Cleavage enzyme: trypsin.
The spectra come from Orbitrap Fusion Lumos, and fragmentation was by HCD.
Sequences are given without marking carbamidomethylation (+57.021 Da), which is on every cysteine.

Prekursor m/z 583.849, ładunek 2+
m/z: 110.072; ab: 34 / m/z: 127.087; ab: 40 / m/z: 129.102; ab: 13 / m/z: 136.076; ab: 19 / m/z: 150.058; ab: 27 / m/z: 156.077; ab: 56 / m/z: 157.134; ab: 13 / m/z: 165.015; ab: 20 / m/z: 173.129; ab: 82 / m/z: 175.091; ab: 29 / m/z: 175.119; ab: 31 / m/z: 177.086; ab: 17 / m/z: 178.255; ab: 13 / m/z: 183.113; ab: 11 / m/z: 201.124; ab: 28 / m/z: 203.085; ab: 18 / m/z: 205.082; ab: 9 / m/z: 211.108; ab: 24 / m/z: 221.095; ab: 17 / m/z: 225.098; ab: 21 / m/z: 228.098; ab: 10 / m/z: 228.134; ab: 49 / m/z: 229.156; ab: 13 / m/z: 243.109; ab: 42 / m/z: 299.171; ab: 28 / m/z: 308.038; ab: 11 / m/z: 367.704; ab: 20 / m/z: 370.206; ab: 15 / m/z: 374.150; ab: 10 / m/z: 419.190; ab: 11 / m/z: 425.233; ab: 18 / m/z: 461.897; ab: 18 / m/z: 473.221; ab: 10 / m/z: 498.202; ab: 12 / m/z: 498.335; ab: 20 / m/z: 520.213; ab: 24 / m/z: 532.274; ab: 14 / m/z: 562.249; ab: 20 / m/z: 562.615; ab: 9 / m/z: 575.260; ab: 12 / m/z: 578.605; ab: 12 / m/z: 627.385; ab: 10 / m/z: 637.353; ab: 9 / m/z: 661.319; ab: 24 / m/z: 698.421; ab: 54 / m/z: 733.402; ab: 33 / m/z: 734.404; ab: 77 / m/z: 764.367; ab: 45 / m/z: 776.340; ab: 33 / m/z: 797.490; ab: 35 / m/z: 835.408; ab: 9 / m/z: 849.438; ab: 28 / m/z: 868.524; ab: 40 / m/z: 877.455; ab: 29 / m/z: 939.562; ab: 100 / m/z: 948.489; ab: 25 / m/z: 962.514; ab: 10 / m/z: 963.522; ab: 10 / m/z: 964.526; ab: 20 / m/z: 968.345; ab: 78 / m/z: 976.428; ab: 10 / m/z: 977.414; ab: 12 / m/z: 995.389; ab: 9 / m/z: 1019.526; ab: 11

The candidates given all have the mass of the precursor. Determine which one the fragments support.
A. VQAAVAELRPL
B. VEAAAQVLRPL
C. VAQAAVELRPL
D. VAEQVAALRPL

Option A: VQAAVAELRPL.

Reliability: 99%
Fragment annotation:
b(2)-NH3 211.108
b(2) 228.134
y(2) 229.156
b(3) 299.171
b(4) 370.206
y(4) 498.335
y(5) 627.385
y(6) 698.421
y(7) 797.490
y(8) 868.524
y(9) 939.562